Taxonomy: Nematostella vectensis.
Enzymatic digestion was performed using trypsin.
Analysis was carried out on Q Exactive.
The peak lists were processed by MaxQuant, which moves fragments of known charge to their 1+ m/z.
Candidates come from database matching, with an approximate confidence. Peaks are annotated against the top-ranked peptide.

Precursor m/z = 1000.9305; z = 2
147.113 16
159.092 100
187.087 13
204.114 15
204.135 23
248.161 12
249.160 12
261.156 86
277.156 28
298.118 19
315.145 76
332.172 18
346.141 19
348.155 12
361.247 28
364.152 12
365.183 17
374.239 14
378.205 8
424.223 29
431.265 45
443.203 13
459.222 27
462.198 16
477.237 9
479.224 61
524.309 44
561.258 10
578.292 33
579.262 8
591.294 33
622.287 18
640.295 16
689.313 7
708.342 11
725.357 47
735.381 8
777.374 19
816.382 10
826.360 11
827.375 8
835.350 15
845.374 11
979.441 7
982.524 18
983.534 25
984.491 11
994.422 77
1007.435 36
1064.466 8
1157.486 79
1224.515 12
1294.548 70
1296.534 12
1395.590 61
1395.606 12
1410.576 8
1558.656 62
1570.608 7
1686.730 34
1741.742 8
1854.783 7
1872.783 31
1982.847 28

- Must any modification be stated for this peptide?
  Modified: yes (carbamidomethylation on C10 and carbamidomethylation on C12).

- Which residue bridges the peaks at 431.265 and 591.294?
  The spacing comes out at 160.029. That corresponds to cysteine (C) with carbamidomethylation, residue mass 160.031.

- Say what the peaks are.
  147.113 [y1] | 159.092 [imm(W)] | 204.135 [y2] | 261.156 [y3] | 315.145 [b3] | 374.239 [y4] | 431.265 [y5] | 443.203 [b4] | 591.294 [y6] | 689.313 [b6-H2O] | 777.374 [y7] | 826.360 [b7-H2O] | 835.350 [y14-NH3++] | 979.441 [a8] | 994.422 [y9] | 1007.435 [b8] | 1064.466 [b9] | 1157.486 [y10] | 1294.548 [y11] | 1395.590 [y12] | 1410.576 [b11] | 1558.656 [y13] | 1570.608 [b12] | 1686.730 [y14] | 1872.783 [y15]

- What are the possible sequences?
  1. GAWQYTHYGC[Carbamidomethyl]WC[Carbamidomethyl]GLGGK (0.99)

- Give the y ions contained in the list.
  y1, y2, y3, y4, y5, y6, y7, y9, y10, y11, y12, y13, y14 and y15.